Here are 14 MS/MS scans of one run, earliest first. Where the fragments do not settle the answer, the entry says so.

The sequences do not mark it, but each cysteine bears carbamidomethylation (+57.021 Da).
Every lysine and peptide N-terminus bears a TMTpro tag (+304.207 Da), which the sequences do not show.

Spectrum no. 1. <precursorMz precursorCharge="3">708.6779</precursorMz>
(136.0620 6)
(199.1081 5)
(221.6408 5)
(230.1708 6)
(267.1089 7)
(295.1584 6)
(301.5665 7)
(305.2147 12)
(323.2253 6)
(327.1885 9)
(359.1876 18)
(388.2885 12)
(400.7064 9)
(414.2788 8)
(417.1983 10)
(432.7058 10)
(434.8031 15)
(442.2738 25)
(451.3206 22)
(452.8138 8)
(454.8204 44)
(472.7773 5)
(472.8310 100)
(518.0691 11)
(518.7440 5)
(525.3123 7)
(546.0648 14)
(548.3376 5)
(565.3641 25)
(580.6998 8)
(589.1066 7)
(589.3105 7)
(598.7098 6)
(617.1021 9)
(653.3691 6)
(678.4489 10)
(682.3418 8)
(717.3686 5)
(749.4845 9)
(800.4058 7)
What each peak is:
b1^2: 221.6408
b2^2: 295.1584
intact tag: 305.2147
b3^2: 359.1876
a1: 414.2788
b4^2: 432.7058
b1: 442.2738
y1: 451.3206
b2-CH4SO: 525.3123
y2-NH3: 548.3376
y2: 565.3641
b2: 589.3105
b3-CH4SO: 653.3691
y3: 678.4489
b3: 717.3686
y4: 749.4845
b4-CH4SO: 800.4058
Assignment: HM(ox)QM(ox)SS(ph)QEALNK (about even); else HM(ox)QM(ox)S(ph)SQEALNK (about even)

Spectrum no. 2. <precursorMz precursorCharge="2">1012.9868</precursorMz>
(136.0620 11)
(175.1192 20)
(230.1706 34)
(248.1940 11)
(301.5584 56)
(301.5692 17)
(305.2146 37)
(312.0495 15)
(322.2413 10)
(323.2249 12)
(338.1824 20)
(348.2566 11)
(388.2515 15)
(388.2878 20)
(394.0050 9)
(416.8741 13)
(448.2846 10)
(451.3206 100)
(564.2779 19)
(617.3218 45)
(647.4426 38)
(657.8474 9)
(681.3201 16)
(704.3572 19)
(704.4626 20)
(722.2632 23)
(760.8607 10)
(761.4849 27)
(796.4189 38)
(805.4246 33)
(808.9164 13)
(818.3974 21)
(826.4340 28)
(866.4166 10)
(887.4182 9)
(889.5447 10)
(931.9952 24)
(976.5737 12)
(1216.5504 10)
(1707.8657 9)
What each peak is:
intact tag: 305.2146
y1: 451.3206
b3-CH4SO: 617.3218
y3: 647.4426
b3: 681.3201
y4: 704.4626
y5: 761.4849
y7: 889.5447
y8: 976.5737
Assignment: M(ox)NDS(ph)NSSGAGGPVK (about even); else M(ox)NDSNS(ph)SGAGGPVK (less likely)

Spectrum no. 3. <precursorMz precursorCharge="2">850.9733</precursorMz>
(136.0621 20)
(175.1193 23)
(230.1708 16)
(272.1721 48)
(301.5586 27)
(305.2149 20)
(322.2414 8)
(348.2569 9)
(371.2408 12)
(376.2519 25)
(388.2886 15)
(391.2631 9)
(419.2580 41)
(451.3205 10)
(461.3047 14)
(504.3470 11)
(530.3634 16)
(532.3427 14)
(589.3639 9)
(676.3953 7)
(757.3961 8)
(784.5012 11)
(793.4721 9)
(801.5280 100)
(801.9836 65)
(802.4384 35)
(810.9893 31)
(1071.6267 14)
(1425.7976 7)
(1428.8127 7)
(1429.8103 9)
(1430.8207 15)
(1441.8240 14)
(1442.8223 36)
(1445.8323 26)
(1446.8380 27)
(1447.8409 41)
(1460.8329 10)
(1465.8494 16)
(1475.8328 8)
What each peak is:
y1: 175.1193
y2: 272.1721
intact tag: 305.2149
a1: 391.2631
b1: 419.2580
a2: 504.3470
int. PK: 530.3634
b2: 532.3427
b3: 589.3639
b4: 676.3953
y4-NH3: 784.5012
y4: 801.5280
precursor-H3PO4^2: 801.9836
b6-H3PO4: 802.4384
y8-H3PO4: 1071.6267
Assignment: NLGSGS(ph)PKPR (almost certain)

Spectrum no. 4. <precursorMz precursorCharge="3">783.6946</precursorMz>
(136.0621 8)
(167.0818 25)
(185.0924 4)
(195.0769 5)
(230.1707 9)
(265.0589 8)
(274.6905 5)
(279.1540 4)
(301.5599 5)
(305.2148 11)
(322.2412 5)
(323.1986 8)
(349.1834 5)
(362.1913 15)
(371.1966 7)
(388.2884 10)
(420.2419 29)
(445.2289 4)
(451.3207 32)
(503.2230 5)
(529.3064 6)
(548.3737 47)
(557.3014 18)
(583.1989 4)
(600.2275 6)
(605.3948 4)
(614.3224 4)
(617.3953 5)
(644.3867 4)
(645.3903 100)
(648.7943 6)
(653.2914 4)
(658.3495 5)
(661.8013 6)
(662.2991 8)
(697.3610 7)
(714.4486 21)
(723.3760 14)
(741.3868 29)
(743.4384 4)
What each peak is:
int. PS-H2O: 167.0818
int. PS: 185.0924
int. PS(ph): 265.0589
y2^2: 274.6905
b2^2: 279.1540
intact tag: 305.2148
y3-H2O^2: 349.1834
b4-H3PO4^2: 371.1966
b1: 420.2419
y1: 451.3207
b6-H2O^2: 503.2230
a2: 529.3064
y2: 548.3737
b2: 557.3014
int. PSENGD: 600.2275
y3-H3PO4: 617.3953
b3: 658.3495
y3-H2O: 697.3610
y4-H3PO4: 714.4486
b4-H3PO4: 741.3868
Assignment: DHTT(ph)PSENGDVPS(ph)PK (highly likely)

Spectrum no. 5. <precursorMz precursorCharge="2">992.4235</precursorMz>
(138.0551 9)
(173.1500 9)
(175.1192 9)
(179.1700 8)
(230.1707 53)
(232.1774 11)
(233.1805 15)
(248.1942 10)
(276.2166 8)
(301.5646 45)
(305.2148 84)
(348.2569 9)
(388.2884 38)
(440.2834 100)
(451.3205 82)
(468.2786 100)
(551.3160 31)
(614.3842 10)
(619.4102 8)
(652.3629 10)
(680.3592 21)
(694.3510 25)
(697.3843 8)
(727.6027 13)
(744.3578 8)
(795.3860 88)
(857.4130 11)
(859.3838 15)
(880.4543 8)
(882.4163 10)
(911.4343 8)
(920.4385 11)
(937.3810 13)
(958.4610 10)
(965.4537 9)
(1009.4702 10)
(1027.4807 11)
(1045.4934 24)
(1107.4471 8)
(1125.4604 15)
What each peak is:
intact tag: 305.2148
a1: 440.2834
y1: 451.3205
b1: 468.2786
b2-CH4SO: 551.3160
b3-CH4SO: 680.3592
y2: 694.3510
b3: 744.3578
b4-CH4SO: 795.3860
y3: 857.4130
b4: 859.3838
y4: 958.4610
y5-H3PO4: 1027.4807
y5-H2O: 1107.4471
y5: 1125.4604
Assignment: YM(ox)EDS(ph)TYY(ph)K (more likely than not); else YM(ox)EDS(ph)TY(ph)YK (less likely)

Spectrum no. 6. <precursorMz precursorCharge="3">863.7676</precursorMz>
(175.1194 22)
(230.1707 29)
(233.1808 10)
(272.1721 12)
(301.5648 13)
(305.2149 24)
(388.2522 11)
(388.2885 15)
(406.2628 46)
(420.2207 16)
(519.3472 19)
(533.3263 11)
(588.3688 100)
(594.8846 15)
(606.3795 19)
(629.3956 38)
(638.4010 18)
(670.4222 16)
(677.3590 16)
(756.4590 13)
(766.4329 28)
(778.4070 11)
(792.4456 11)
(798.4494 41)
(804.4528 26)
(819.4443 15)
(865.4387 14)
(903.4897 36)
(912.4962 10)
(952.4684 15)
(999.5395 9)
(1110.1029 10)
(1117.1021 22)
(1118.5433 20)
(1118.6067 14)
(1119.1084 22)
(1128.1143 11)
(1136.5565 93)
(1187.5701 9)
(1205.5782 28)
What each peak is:
y1: 175.1194
intact tag: 305.2149
b1: 406.2628
y4: 420.2207
b2: 519.3472
b3-H3PO4: 588.3688
b6-H3PO4^2: 594.8846
y7: 677.3590
b5-H3PO4: 756.4590
y8: 778.4070
y14-H3PO4^2: 819.4443
y9: 865.4387
y16-H3PO4^2: 903.4897
y10: 952.4684
y12-H2O: 1118.5433
y12: 1136.5565
y13-H3PO4: 1205.5782
Assignment: TLS(ph)PAKS(ph)PSSSTGSIASSR (more likely than not); else TLS(ph)PAKSPS(ph)SSTGSIASSR (less likely)

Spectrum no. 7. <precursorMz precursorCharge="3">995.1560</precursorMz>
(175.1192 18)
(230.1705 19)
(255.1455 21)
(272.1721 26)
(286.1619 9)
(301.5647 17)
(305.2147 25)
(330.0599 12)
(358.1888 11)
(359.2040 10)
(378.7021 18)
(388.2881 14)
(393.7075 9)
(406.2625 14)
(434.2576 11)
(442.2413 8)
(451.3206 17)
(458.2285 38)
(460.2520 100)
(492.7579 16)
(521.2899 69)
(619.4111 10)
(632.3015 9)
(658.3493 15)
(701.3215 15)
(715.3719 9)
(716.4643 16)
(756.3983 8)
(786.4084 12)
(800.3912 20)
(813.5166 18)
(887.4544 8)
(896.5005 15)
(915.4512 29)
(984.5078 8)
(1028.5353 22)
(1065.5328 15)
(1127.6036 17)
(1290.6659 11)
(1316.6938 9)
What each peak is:
y1: 175.1192
y2-NH3: 255.1455
y2: 272.1721
intact tag: 305.2147
b4^2: 358.1888
y3: 359.2040
b5^2: 393.7075
b1: 406.2625
y4-H2O: 442.2413
b6^2: 458.2285
y4: 460.2520
b2: 521.2899
y6: 632.3015
b3: 658.3493
y7-H3PO4: 701.3215
b4: 715.3719
b5: 786.4084
y8-H3PO4: 800.3912
a6: 887.4544
b11-H3PO4^2: 896.5005
b6: 915.4512
b7: 1028.5353
b8: 1127.6036
b9: 1290.6659
Assignment: TDHGAEIVYKS(ph)PVVS(ph)GDTSPR (almost certain)

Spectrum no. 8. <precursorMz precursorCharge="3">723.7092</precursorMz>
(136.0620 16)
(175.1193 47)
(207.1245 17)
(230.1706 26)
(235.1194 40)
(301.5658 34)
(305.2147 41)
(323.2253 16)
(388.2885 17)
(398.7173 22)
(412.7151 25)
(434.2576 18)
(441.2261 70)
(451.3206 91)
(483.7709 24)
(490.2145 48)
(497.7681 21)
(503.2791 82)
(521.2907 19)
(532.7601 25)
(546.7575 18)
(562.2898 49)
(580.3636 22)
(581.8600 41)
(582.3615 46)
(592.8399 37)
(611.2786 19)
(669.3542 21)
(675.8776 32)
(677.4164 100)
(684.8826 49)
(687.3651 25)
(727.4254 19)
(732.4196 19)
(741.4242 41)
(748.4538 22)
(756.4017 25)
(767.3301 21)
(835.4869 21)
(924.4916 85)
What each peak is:
intact tag: 305.2147
b5-H3PO4^2: 412.7151
b1: 434.2576
b6-H3PO4^2: 441.2261
y1: 451.3206
b6^2: 490.2145
b7-H3PO4^2: 497.7681
b2-H3PO4: 503.2791
b7^2: 546.7575
b8-H3PO4^2: 562.2898
y2: 580.3636
b8^2: 611.2786
y3: 677.4164
b4-H3PO4: 687.3651
y4: 748.4538
b4-H2O: 767.3301
y5: 835.4869
Assignment: ES(ph)PSHGLELSAPEK (more likely than not); else ESPS(ph)HGLELSAPEK (less likely)

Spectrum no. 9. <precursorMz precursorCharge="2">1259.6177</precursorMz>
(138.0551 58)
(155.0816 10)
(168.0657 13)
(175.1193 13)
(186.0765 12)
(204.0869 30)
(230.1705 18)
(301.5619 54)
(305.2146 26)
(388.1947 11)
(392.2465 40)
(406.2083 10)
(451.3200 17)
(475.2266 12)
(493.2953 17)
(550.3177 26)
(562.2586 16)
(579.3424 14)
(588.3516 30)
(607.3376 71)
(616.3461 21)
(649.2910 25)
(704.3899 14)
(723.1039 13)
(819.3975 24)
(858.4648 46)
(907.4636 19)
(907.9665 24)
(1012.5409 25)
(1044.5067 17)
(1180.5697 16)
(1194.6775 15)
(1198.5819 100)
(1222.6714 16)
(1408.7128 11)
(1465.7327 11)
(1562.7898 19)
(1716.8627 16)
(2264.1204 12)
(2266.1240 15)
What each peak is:
int. GP: 155.0816
y1: 175.1193
intact tag: 305.2146
y4-H2O: 388.1947
b1: 392.2465
y4: 406.2083
y5-H3PO4: 475.2266
b2: 493.2953
b3: 550.3177
y6-H3PO4: 562.2586
a4: 579.3424
b4: 607.3376
y7-H3PO4: 649.2910
b5: 704.3899
y9-H3PO4: 819.3975
b7: 858.4648
y20-H3PO4^2: 907.4636
y20-H3PO4^2 M+1: 907.9665
b9: 1012.5409
y11-H3PO4: 1044.5067
a11: 1194.6775
y13-H3PO4: 1198.5819
b11: 1222.6714
y15-H3PO4: 1408.7128
y16-H3PO4: 1465.7327
y17-H3PO4: 1562.7898
y19-H3PO4: 1716.8627
Assignment: STGGPPGPGPLPGPQGLSSS(ph)SGSR (about even); else STGGPPGPGPLPGPQGLSSSSGS(ph)R (less likely); else STGGPPGPGPLPGPQGLSSSS(ph)GSR (less likely)

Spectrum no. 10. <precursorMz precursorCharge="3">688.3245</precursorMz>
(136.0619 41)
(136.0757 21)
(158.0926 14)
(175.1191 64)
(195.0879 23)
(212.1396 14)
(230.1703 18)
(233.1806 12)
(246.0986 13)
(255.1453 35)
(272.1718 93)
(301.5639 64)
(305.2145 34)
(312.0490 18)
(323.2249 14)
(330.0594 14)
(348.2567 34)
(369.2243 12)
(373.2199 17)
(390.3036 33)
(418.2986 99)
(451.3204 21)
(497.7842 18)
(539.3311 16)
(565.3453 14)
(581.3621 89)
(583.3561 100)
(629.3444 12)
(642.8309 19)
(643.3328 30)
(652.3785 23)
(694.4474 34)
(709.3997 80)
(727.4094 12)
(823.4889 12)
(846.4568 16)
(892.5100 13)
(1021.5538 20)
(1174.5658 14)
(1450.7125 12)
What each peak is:
imm(Y): 136.0757
y1-NH3: 158.0926
y1: 175.1191
int. HG: 195.0879
y2-NH3: 255.1453
y2: 272.1718
intact tag: 305.2145
y3: 373.2199
a1: 390.3036
b1: 418.2986
y5-H2O: 565.3453
b2: 581.3621
y5: 583.3561
y6-H3PO4: 652.3785
b3: 694.4474
y7-H3PO4: 709.3997
b4: 823.4889
y8-H3PO4: 846.4568
b5-H3PO4: 892.5100
b6-H3PO4: 1021.5538
Assignment: IYLES(ph)EHGS(ph)PLTPR (almost certain)

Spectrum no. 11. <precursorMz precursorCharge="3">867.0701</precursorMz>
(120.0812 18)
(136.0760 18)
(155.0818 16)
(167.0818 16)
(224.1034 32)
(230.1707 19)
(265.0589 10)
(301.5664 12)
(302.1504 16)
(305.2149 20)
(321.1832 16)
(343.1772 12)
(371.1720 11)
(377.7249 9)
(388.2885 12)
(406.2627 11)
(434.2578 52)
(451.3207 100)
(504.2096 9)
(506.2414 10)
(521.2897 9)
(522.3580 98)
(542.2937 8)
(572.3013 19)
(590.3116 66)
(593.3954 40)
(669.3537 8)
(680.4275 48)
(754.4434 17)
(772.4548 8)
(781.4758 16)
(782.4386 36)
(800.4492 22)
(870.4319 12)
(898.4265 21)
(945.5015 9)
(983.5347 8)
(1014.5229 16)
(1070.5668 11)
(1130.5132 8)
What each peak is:
imm(F): 120.0812
imm(Y): 136.0760
int. PG: 155.0818
int. S(ph)P: 265.0589
int. PGF: 302.1504
intact tag: 305.2149
a1: 406.2627
b1: 434.2578
y1: 451.3207
int. PGFSD: 504.2096
b2: 521.2897
y2: 522.3580
b3-H3PO4: 590.3116
y3: 593.3954
y4: 680.4275
y5: 781.4758
b5-H3PO4: 800.4492
a5: 870.4319
b5: 898.4265
y7: 983.5347
y8: 1070.5668
b7-H3PO4: 1130.5132
Assignment: ESS(ph)PLYS(ph)PGFSDSTSAAK (highly likely); else ESS(ph)PLY(ph)SPGFSDSTSAAK (less likely)

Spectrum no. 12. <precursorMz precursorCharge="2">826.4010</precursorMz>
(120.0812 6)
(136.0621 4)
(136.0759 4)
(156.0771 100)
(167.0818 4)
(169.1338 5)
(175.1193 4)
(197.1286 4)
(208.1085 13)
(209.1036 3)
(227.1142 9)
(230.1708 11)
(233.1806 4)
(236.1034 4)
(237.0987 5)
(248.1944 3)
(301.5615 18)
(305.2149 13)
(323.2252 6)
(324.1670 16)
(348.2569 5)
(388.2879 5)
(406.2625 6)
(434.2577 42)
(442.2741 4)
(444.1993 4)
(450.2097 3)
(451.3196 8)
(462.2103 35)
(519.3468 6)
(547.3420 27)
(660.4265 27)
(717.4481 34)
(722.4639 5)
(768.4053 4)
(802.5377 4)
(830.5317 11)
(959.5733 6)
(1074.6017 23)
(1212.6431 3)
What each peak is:
y1: 156.0771
y2-H2O: 209.1036
y2: 227.1142
intact tag: 305.2149
y3: 324.1670
a1: 406.2625
b1: 434.2577
a2: 519.3468
b2: 547.3420
b3: 660.4265
b4: 717.4481
a5: 802.5377
b5: 830.5317
b6: 959.5733
b7: 1074.6017
Assignment: ELLGLEDSS(ph)PAH (highly likely); else ELLGLEDS(ph)SPAH (less likely)

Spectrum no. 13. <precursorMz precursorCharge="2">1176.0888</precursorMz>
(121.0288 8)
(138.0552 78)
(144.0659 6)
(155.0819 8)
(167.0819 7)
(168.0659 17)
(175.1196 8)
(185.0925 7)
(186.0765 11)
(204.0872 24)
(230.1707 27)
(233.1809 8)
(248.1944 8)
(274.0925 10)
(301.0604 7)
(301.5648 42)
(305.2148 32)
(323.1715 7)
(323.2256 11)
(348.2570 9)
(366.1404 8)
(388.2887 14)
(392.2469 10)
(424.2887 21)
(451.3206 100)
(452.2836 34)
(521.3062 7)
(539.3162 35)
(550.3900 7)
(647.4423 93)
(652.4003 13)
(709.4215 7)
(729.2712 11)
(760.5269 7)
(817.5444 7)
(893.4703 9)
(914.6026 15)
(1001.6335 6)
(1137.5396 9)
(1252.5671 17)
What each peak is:
int. PG: 155.0819
int. SP-H2O: 167.0819
int. SP: 185.0925
intact tag: 305.2148
a1: 424.2887
y1: 451.3206
b1: 452.2836
b2-H2O: 521.3062
b2: 539.3162
y2: 550.3900
y3: 647.4423
b3: 652.4003
b4: 709.4215
y4: 760.5269
y5: 817.5444
b6-H3PO4: 893.4703
y6: 914.6026
y7: 1001.6335
b8-H3PO4: 1137.5396
b9-H3PO4: 1252.5671
Assignment: FSIGS(ph)DEDDSPGLPVK (almost certain)

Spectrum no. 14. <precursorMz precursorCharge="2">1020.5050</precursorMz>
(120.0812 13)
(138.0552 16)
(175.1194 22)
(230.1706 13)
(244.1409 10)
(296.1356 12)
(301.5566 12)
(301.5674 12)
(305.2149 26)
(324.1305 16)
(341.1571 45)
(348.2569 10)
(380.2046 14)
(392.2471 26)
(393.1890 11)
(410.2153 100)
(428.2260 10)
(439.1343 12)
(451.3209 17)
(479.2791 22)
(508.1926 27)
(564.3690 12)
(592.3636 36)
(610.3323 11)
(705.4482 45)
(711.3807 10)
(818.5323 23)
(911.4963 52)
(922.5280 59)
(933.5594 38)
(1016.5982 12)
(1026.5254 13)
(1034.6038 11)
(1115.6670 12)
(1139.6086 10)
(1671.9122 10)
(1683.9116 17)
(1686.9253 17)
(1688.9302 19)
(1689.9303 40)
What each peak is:
y1: 175.1194
y2-H3PO4: 244.1409
intact tag: 305.2149
b1: 392.2471
y4-H3PO4: 428.2260
b2: 479.2791
y4-H2O: 508.1926
a3: 564.3690
b3: 592.3636
b4: 705.4482
b5: 818.5323
b6: 933.5594
b7-H2O: 1016.5982
b7: 1034.6038
b8-H2O: 1115.6670
Assignment: SSLLLDTVTS(ph)IPSS(ph)R (about even); else SSLLLDTVT(ph)SIPSS(ph)R (less likely); else SSLLLDTVTSIPS(ph)S(ph)R (less likely)

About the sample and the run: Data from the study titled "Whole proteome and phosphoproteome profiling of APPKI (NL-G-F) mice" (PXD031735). Sample organism: Mus musculus. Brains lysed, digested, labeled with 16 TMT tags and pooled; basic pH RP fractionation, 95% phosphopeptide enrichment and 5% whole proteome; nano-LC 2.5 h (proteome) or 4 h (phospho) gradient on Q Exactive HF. The peptides result from digestion with trypsin. Mass spectrometer Q Exactive HF, fragmentation HCD.